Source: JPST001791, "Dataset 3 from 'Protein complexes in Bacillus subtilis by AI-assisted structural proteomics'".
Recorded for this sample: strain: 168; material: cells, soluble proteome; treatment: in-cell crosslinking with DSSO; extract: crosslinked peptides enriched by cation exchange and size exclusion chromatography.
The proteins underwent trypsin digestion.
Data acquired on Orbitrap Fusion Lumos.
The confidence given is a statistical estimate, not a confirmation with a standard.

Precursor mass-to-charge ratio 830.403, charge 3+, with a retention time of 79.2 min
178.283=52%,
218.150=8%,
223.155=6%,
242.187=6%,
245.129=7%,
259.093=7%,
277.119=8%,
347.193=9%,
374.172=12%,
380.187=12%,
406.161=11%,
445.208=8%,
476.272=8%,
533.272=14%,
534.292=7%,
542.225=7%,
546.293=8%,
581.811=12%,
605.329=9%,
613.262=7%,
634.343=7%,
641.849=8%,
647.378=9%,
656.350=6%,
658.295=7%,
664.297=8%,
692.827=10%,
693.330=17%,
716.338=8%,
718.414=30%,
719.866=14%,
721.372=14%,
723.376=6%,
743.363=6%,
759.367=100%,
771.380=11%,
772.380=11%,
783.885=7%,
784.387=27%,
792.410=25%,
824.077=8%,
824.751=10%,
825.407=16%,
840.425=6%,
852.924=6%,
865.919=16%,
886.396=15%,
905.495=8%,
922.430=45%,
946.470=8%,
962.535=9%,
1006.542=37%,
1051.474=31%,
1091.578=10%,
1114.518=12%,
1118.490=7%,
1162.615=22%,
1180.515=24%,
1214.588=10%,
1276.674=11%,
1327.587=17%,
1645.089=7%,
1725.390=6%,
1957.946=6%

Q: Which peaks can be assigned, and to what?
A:
* 218.150 = y2 +AK
* 347.193 = y3 +E
* 533.272 = y4 +W
* 759.367 = y6 +PE
* 380.187 = y6 2+
* 922.430 = y7 +Y
* 1051.474 = y8 +E
* 1180.515 = y9 +E
* 1327.587 = y10 +F
* 664.297 = y10 2+
* 886.396 = y14 2+
* 242.187 = b2 +LK
* 534.292 = b4 +YE
* 647.378 = b5 +L
* 718.414 = b6 +A
* 962.535 = b8 +PF
* 1091.578 = b9 +E
* 546.293 = b9 2+
* 1162.615 = b10 +A
* 581.811 = b10 2+
* 719.866 = b12 2+ +FE
* 784.387 = b13 2+ +E
* 865.919 = b14 2+ +Y
* 245.129 = internal PF
* 259.093 = internal EE
* 277.119 = internal FE
* 374.172 = internal PFE
* 406.161 = internal FEE
* 445.208 = internal APFE
* 542.225 = internal PEWE
* 613.262 = internal PEWEA

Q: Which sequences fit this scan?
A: LKYELAPFEAFEEYPEWEAK
ID confidence: confident
Runners-up: none close

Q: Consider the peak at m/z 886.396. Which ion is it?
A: Ion y14 2+ is the peak at m/z 886.396: the last 14 residues (PFEAFEEYPEWEAK), charge 2+.

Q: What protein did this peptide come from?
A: Aminopeptidase AmpS (ampS, P39762), residues 67 to 86.